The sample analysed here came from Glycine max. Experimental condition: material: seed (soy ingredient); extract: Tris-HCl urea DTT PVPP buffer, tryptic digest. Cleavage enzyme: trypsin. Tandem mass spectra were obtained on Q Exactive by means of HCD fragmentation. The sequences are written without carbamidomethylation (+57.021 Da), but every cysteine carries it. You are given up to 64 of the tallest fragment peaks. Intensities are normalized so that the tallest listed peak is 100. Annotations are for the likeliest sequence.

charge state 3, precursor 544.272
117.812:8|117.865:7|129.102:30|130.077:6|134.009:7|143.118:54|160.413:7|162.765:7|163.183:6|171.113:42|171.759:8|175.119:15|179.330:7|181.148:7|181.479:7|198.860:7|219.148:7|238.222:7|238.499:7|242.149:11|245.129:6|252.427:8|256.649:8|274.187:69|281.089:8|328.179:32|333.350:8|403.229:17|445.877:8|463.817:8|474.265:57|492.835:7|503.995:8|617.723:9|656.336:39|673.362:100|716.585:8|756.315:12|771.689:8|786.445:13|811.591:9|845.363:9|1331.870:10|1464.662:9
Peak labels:
  175.119 y1
  274.187 y2
  403.229 y3
  474.265 y4
  673.362 y6
  786.445 y7
  171.113 b2
  845.363 b9
  656.336 y6-NH3
  328.179 y6-H2O^2
  756.315 b8-H2O
  143.118 a2
  242.149 internal-IQ
Proposed sequence: AVDQSDASAIQAAEVR (confidence 90%)
Molecular formula: C66H111N21O27 | Monoisotopic mass: 1629.7958 Da | Intensity explained: 65% | Organism: Glycine max | Observed mass: 1629.794 Da